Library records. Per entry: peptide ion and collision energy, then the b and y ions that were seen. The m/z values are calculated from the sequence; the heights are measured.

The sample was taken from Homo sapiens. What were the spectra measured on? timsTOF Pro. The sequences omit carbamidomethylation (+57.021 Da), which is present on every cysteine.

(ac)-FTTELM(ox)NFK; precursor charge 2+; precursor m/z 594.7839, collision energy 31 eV
294.181	100	y2
392.182	17	b3
521.224	39	b4
555.260	92	y4
781.344	68	b6
895.387	59	b7

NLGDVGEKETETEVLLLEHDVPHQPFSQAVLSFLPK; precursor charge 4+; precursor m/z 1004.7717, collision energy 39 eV
244.166	35	y2
400.183	28	b4
591.350	32	y5
704.434	48	y6
803.503	40	y7
848.464	22	y15++
897.999	41	y16++
1024.042	100	y18++
1088.563	49	y19++
1145.105	55	y20++
1161.079	68	b21++
1278.135	32	b23++
1333.751	28	y12
1342.164	60	b24++
1461.810	12	y13

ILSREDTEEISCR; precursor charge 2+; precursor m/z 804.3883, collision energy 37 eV
535.266	50	y4
664.308	62	y5
714.378	20	b6
793.351	20	y6
894.399	100	y7
944.468	96	b8
1009.425	70	y8
1073.511	22	b9
1433.658	96	b12

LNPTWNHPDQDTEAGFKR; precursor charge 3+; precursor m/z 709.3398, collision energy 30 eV
228.134	50	b2
325.187	41	b3
404.719	39	y7++
426.235	39	b4
450.282	10	y3
462.233	49	y8++
507.304	44	y4
578.341	50	y5
612.314	46	b5
632.302	68	y11++
700.831	58	y12++
707.383	35	y6
710.318	53	b12++
757.853	41	y13++
808.431	20	y7
850.892	70	y14++
863.416	34	b7
901.416	62	y15++
949.943	100	y16++
1006.964	9	y17++
1051.517	43	y9
1263.596	62	y11
1400.655	19	y12

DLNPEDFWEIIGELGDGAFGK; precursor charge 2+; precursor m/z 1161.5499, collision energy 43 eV
343.161	37	b3
594.288	33	y6
651.310	77	y7
764.394	85	y8
893.436	100	y9
950.458	32	y10
1017.431	38	b8
1063.542	40	y11
1259.558	17	b10
1305.668	87	y13
1372.642	20	b11
1429.663	17	b12
1491.748	65	y14

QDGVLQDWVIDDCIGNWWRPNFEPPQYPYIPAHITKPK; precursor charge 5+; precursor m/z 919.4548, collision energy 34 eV
244.093	100	b2
400.183	13	b4
446.274	87	y8++
473.308	31	y4
513.267	62	b5
584.348	51	y10++
586.392	11	y5
632.874	70	y11++
641.325	25	b6
714.406	69	y12++
723.451	39	y6
756.352	40	b7
794.488	56	y7
826.962	70	y14++
875.488	50	y15++
891.541	71	y8
940.009	80	y16++
942.432	36	b8
1004.625	31	y9
1041.500	54	b9
1119.091	27	y19++
1154.584	67	b10
1264.741	60	y11
1384.638	70	b12
1468.753	57	y24++
1544.669	30	b13